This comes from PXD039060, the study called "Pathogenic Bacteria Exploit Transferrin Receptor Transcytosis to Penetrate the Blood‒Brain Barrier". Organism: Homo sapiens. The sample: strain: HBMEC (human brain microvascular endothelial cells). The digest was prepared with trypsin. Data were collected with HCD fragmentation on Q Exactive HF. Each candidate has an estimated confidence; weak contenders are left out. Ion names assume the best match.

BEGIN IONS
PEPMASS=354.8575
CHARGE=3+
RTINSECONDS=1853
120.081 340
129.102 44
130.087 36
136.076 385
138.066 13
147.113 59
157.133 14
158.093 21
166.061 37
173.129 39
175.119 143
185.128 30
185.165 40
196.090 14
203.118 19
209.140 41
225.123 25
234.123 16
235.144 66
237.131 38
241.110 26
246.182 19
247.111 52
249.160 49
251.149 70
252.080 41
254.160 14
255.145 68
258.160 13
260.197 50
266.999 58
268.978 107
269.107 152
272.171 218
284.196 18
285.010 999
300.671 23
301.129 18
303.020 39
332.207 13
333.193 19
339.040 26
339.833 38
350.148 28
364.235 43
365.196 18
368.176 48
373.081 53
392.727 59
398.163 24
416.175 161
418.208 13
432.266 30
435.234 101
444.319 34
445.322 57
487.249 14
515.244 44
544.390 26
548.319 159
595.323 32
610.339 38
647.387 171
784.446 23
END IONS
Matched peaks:
  175.119 y1 +R
  272.171 y2 +P
  435.234 y3 +Y
  548.319 y4 +L
  647.387 y5 +V
  784.446 y6 +H
  392.727 y6^2+
  416.175 b3 +FMH
  515.244 b4 +V
  158.093 y1-17
  254.160 y2-18
  255.145 y2-17
  418.208 y3-17
  398.163 b3-18
  487.249 a4
  241.110 MH-28 internal
  269.107 MH internal
  368.176 MHV internal
  120.081 imm(F)
  136.076 imm(Y)
Putative IDs:
1) FMHVLYPR (prob. 99%)
Elemental formula: C51H75N13O10S; Calculated mass: 1061.5481 Da; Share of listed intensity explained: 46%; Bond coverage: 6 of 7; Source protein: Protein YIPF6 (YIPF6, Q96EC8); Location: 73-80; Species: Homo sapiens; Neutral mass: 1061.551 Da